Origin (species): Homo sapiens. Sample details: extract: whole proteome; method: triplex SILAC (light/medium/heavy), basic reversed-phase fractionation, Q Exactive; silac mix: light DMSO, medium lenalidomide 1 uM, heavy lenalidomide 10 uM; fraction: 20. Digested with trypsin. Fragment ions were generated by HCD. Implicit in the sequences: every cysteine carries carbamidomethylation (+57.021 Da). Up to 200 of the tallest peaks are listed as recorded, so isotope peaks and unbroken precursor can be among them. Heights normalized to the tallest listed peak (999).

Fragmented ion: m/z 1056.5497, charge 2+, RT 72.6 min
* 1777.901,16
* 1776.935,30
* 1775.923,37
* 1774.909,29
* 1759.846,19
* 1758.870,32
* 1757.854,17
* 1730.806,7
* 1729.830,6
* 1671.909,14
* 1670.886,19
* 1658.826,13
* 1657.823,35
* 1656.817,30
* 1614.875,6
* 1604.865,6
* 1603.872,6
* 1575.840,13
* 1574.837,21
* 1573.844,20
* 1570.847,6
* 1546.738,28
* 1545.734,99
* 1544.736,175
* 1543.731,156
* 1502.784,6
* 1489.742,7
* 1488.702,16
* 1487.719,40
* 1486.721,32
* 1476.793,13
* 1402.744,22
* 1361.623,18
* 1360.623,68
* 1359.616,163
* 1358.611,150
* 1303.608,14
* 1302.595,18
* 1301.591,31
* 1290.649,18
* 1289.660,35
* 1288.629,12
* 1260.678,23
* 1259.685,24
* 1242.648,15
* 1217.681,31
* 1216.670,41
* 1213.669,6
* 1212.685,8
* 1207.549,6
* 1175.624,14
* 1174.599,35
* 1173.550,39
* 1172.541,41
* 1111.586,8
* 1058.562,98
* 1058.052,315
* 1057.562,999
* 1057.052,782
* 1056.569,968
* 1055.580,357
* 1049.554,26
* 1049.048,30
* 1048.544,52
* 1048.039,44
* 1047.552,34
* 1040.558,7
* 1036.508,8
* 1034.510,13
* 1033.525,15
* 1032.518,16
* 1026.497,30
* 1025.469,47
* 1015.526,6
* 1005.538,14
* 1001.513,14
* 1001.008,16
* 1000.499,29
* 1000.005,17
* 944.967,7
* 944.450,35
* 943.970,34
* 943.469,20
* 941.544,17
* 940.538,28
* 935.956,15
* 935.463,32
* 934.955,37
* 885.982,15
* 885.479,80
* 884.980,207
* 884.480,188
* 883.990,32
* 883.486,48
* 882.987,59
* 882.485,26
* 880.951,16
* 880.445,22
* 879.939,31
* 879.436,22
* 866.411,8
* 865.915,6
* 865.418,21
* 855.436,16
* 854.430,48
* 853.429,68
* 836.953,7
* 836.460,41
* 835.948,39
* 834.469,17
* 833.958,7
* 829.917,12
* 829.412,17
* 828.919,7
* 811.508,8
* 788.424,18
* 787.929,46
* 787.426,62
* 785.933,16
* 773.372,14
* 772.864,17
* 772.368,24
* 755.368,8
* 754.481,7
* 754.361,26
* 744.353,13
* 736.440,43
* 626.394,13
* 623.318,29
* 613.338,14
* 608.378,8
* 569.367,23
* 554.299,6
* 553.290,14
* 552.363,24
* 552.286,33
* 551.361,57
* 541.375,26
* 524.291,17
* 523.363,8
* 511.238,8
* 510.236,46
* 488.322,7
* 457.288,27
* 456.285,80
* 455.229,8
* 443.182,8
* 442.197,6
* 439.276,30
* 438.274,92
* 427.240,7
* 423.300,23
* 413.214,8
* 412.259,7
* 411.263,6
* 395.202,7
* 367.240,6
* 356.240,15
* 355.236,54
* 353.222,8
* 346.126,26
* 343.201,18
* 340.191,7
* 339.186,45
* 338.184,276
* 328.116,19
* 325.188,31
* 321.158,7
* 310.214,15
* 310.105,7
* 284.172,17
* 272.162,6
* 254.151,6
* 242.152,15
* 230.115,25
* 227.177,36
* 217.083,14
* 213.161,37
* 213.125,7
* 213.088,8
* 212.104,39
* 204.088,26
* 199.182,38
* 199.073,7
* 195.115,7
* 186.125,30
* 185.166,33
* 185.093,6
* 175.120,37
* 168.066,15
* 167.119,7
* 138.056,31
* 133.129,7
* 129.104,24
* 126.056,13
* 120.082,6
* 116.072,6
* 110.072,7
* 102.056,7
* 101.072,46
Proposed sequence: LLQTIGKGEFGDVMLGDYR - confident, 99%
Mods: none
Formula: C94H150N24O29S
Precursor error: +6.0 ppm
Backbone bonds with an ion: 16 of 18
Protein match: Tyrosine-protein kinase CSK (CSK, P41240)
Location: 197-215
Taxon: Homo sapiens
Neutral mass: 2111.085 Da
Residues whose order the peaks leave open: G11-D12, G16-D17
Assignments: y1 = 175.120, y2 = 338.184, y4 = 510.236, y5 = 623.318, y6 = 754.361, y7 = 853.429, y9 = 1025.469, y10 = 1172.541, y11 = 1301.591, y12 = 1358.611, y13 = 1486.721, y14 = 1543.731, y14^2 = 772.368, y15 = 1656.817, y15^2 = 828.919, y16 = 1757.854, y16^2 = 879.436, y17^2 = 943.469, y18^2 = 1000.005, b2 = 227.177, b3 = 355.236, b4 = 456.285, b5 = 569.367, b6 = 626.394, b7 = 754.481, b8 = 811.508, b17 = 1774.909, y2-NH3 = 321.158, y17-NH3^2 = 934.955, b4-H2O = 438.274, b5-H2O = 551.361, b6-H2O = 608.378, b12-NH3 = 1242.648, a2 = 199.182, a5 = 541.375, precursor-H2O^2 = 1047.552, precursor-NH3^2 = 1048.039, internal-GK = 186.125, internal-QT-H2O = 212.104, internal-QT = 230.115, internal-LQ = 242.152, internal-TIG-H2O = 254.151, internal-TIG = 272.162, internal-LQT-H2O = 325.188, internal-LQT = 343.201, imm Q = 101.072, imm E = 102.056, imm F = 120.082, y2 isotope = 339.186, y2 2nd isotope = 340.191, b3 isotope = 356.240, b4-H2O isotope = 439.276, b4 isotope = 457.288, y4 isotope = 511.238, b5-H2O isotope = 552.363, y6 isotope = 755.368, y14^2 isotope = 772.864, y14^2 2nd isotope = 773.372, y7 isotope = 854.430, y7 2nd isotope = 855.436, y16^2 isotope = 879.939, y16^2 2nd isotope = 880.445, y16^2 3rd isotope = 880.951, y17-NH3^2 isotope = 935.463, y17^2 isotope = 943.970, y18^2 isotope = 1000.499, y18^2 2nd isotope = 1001.008, y18^2 3rd isotope = 1001.513, precursor-NH3^2 isotope = 1048.544, precursor-NH3^2 2nd isotope = 1049.048, precursor-NH3^2 3rd isotope = 1049.554, y10 isotope = 1173.550, y11 isotope = 1302.595, y11 2nd isotope = 1303.608, y12 isotope = 1359.616, y12 2nd isotope = 1360.623, y12 3rd isotope = 1361.623, y13 isotope = 1487.719, y14 isotope = 1544.736, y14 2nd isotope = 1545.734, y14 3rd isotope = 1546.738, y15 isotope = 1657.823, y15 2nd isotope = 1658.826, y16 isotope = 1758.870, b17 isotope = 1775.923, b17 2nd isotope = 1776.935